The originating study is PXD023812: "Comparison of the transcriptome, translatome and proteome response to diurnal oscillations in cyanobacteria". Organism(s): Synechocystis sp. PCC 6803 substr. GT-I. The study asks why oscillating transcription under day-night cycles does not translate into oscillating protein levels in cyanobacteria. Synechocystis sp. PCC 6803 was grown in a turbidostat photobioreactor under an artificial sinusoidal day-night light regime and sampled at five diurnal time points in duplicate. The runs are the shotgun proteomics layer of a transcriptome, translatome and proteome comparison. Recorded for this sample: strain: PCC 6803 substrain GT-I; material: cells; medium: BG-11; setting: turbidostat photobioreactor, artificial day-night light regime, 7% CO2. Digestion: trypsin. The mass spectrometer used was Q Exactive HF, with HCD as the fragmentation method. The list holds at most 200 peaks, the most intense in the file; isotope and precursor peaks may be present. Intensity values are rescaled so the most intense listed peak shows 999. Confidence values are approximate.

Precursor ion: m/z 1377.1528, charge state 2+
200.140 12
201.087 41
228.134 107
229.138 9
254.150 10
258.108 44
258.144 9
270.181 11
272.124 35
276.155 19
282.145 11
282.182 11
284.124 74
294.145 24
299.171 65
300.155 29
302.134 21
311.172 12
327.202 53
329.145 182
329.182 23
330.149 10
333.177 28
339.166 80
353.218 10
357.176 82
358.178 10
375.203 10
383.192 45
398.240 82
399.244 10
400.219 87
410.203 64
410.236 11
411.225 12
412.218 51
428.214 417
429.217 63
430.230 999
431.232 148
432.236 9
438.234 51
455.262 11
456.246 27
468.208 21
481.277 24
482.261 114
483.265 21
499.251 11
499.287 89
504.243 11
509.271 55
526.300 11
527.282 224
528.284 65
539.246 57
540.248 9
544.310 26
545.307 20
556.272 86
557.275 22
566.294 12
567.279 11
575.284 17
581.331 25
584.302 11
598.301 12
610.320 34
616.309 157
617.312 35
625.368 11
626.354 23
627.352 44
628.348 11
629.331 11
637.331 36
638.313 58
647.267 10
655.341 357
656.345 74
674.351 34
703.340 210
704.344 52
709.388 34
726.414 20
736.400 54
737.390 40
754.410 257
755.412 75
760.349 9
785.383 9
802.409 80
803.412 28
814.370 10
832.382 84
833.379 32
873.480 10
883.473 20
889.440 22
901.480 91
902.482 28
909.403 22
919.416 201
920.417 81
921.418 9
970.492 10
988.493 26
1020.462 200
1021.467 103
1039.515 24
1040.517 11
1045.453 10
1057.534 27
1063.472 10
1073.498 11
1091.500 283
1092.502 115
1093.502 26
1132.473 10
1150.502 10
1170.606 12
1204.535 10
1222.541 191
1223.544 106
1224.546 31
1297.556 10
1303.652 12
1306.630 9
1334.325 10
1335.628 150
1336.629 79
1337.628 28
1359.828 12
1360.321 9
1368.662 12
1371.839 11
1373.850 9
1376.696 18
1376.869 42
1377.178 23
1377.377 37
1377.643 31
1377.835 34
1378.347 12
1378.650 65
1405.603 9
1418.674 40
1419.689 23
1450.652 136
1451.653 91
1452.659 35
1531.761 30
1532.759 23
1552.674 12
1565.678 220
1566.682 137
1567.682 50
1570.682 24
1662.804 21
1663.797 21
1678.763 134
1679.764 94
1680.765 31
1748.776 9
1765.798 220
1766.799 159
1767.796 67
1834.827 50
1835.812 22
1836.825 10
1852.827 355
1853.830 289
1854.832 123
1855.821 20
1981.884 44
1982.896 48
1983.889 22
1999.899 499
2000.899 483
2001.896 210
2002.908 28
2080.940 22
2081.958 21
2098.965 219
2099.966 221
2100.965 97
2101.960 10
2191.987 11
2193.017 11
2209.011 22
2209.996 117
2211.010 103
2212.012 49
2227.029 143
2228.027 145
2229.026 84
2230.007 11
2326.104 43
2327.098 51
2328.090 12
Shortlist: {"VGAEAVQVFSSLDDLMATSESWPGEK": "99%"}
Calculated monoisotopic mass: 2752.2902 Da
Matched intensity: 87%
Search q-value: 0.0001
Observed mass: 2752.291 Da
Residues the ladder does not order: V1-A3, E25-K26
Fragment annotation:
  200.140 a3
  201.087 internal AE
  228.134 b3
  229.138 b3 isotope
  258.108 internal GAE
  258.144 y2-18
  272.124 internal AEA
  276.155 y2
  282.145 internal EAV-18
  284.124 internal PGE
  299.171 internal AVQ
  300.155 internal EAV
  327.202 internal VQV
  329.145 internal GAEA
  329.182 a4
  330.149 internal GAEA isotope
  333.177 y3
  339.166 b4-18
  357.176 b4
  358.178 b4 isotope
  375.203 internal QVF
  398.240 internal AVQV
  399.244 internal AVQV isotope
  400.219 a5
  410.203 b5-18
  412.218 y4-18
  428.214 b5
  429.217 b5 isotope
  430.230 y4
  431.232 y4 isotope
  432.236 y4 2nd isotope
  499.287 a6
  509.271 b6-18
  527.282 b6
  528.284 b6 isotope
  598.301 y5-18
  616.309 y5
  617.312 y5 isotope
  637.331 b7-18
  638.313 b7-17
  655.341 b7
  656.345 b7 isotope
  703.340 y6
  704.344 y6 isotope
  726.414 a8
  736.400 b8-18
  737.390 b8-17
  754.410 b8
  755.412 b8 isotope
  814.370 y7-18
  832.382 y7
  833.379 y7 isotope
  873.480 a9
  883.473 b9-18
  901.480 b9
  902.482 b9 isotope
  919.416 y8
  920.417 y8 isotope
  921.418 y8 2nd isotope
  970.492 b10-18
  1020.462 y9
  1021.467 y9 isotope
  1057.534 b11-18
  1073.498 y10-18
  1091.500 y10
  1092.502 y10 isotope
  1093.502 y10 2nd isotope
  1170.606 b12-18
  1204.535 y11-18
  1222.541 y11
  1223.544 y11 isotope
  1224.546 y11 2nd isotope
  1303.652 b13
  1335.628 y12
  1336.629 y12 isotope
  1337.628 y12 2nd isotope
  1418.674 b14
  1419.689 b14 isotope
  1450.652 y13
  1451.653 y13 isotope
  1452.659 y13 2nd isotope
  1531.761 b15
  1532.759 b15 isotope
  1565.678 y14
  1566.682 y14 isotope
  1567.682 y14 2nd isotope
  1662.804 b16
  1663.797 b16 isotope
  1678.763 y15
  1679.764 y15 isotope
  1680.765 y15 2nd isotope
  1748.776 y16-17
  1765.798 y16
  1766.799 y16 isotope
  1767.796 y16 2nd isotope
  1834.827 y17-18
  1852.827 y17
  1853.830 y17 isotope
  1854.832 y17 2nd isotope
  1855.821 y17 3rd isotope
  1981.884 y18-18
  1982.896 y18-18 isotope
  1983.889 y18-18 2nd isotope
  1999.899 y18
  2000.899 y18 isotope
  2001.896 y18 2nd isotope
  2002.908 y18 3rd isotope
  2080.940 y19-18
  2081.958 y19-18 isotope
  2098.965 y19
  2099.966 y19 isotope
  2100.965 y19 2nd isotope
  2101.960 y19 3rd isotope
  2209.011 y20-18
  2209.996 y20-17
  2211.010 y20-17 isotope
  2212.012 y20-17 2nd isotope
  2227.029 y20
  2228.027 y20 isotope
  2229.026 y20 2nd isotope
  2326.104 y21
  2327.098 y21 isotope
  2328.090 y21 2nd isotope